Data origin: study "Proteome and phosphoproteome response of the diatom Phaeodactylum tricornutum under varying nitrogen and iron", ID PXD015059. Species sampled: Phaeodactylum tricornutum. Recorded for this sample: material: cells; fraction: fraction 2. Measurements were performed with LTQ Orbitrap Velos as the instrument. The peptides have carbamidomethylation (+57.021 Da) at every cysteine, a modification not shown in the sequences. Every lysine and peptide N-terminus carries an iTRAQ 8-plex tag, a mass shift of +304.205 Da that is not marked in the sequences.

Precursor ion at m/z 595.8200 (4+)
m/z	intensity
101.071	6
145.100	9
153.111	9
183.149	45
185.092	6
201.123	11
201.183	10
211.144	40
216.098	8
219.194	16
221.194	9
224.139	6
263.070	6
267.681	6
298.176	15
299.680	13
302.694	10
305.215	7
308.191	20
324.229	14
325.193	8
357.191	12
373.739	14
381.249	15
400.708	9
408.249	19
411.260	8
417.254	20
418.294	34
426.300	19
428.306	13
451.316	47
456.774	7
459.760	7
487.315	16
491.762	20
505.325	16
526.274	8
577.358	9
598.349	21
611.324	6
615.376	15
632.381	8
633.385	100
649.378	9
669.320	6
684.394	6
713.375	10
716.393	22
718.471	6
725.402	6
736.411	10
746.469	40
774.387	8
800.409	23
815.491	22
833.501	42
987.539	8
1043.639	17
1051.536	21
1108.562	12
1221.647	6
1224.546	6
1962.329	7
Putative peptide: LSQLSPLLGSS[Phospho]LSDM[Oxidation]K
ID confidence: leaning
Other contenders: LSQLSPLLGS[Phospho]SLSDM[Oxidation]K (doubtful)
Too few site-determining ions to place the modification firmly.
Observed mass: 2379.251 Da
Matched peaks under the best match: 451.316 -> y1 +K, 598.349 -> y2 +M[Oxidation], 299.680 -> y2++, 713.375 -> y3 +D, 357.191 -> y3++, 800.409 -> y4 +S, 400.708 -> y4++, 1224.546 -> y8, 669.320 -> y9++ +L, 774.387 -> y11++ +PL, 418.294 -> b1 +L, 505.325 -> b2 +S, 633.385 -> b3 +Q, 746.469 -> b4 +L, 833.501 -> b5 +S, 1043.639 -> b7 +PL, 267.681 -> y2-CH4SO++, 649.378 -> y3-CH4SO, 325.193 -> y3-CH4SO++, 736.411 -> y4-CH4SO, 491.762 -> y6-H3PO4++, 725.402 -> y11-H3PO4++, 487.315 -> b2-H2O, 615.376 -> b3-H2O, 815.491 -> b5-H2O, 718.471 -> a4, 183.149 -> int. PL-CO, 185.092 -> int. SP, 201.123 -> int. LS, 211.144 -> int. PL, 216.098 -> int. SQ, 263.070 -> int. DM[Oxidation], 298.176 -> int. LSP, 324.229 -> int. PLL, 381.249 -> int. PLLG, 411.260 -> int. LSPL, 101.071 -> imm. Q, 305.215 -> cleaved tag